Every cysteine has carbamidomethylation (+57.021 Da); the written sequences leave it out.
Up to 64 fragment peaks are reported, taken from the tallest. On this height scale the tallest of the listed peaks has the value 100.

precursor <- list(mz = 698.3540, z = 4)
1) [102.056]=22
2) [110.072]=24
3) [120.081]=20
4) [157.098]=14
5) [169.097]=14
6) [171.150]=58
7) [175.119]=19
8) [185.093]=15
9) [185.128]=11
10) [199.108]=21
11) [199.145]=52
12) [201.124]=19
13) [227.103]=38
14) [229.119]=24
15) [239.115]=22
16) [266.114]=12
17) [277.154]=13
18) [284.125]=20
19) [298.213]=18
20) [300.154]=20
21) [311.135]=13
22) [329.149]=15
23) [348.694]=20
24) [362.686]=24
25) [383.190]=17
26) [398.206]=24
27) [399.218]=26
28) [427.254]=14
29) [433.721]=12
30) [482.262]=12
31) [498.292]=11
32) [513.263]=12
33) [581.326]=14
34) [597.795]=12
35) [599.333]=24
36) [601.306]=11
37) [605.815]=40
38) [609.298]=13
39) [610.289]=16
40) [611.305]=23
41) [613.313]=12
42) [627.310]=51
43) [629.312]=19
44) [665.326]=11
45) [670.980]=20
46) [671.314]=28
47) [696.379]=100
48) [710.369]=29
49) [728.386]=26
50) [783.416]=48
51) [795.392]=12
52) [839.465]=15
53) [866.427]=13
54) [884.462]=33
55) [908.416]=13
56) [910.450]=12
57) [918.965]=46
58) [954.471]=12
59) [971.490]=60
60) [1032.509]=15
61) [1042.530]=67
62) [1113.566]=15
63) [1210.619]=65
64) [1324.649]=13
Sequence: VVVEATEPEPSGSIANPAASTSPSLSHR
Chance of being right: 0.99
Molecular formula: C118H192N34O44
Precursor mass error: +1.3 ppm
Matched intensity: 69%
Bonds covered: 16 of 27
Source protein: Microtubule-associated protein 1B (MAP1B, P46821)
Residues: 4-31
Species: Homo sapiens
Observed mass: 2789.387 Da
Residues the ladder does not order: P8-E9, P10-A15, P23-H27
What each peak is: 696.379 y6 | 1042.530 y10 | 1210.619 y12 | 971.490 y9 | 171.150 a2 | 199.145 b2 | 783.416 y7 | 918.965 y19 2+ | 605.815 y12 2+ | 227.103 int EP | 884.462 y8 | 710.369 b7-H2O | 728.386 b7 | 110.072 immonium H | 599.333 b6 | 229.119 int VE | 102.056 immonium E | 199.108 int EP-CO | 300.154 int VEA | 348.694 y6 2+ | 175.119 y1 | 201.124 int SI | 298.213 b3 | 329.149 int PSGS | 185.093 int PS | 1113.566 y11 | 427.254 b4 | 581.326 b6-H2O | 169.097 int PA | 157.098 int PS-CO | 1324.649 y13 | 954.471 b9 | 513.263 y10-NH3 2+ | 910.450 y19-NH3 2+ | 433.721 y8-H2O 2+ | 185.128 int IA | 498.292 b5

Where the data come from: The sample analysed here came from Homo sapiens. Recorded for this sample: material: cultured cells; method: SILAC triplex (light, medium, heavy), Q Exactive HCD DDA; mixed cell types: embryonic stem cells, embryonic stem cell-derived MSC, bone marrow-derived MSC; extract: nuclear protein fraction; fraction: 3. Fragmented by HCD.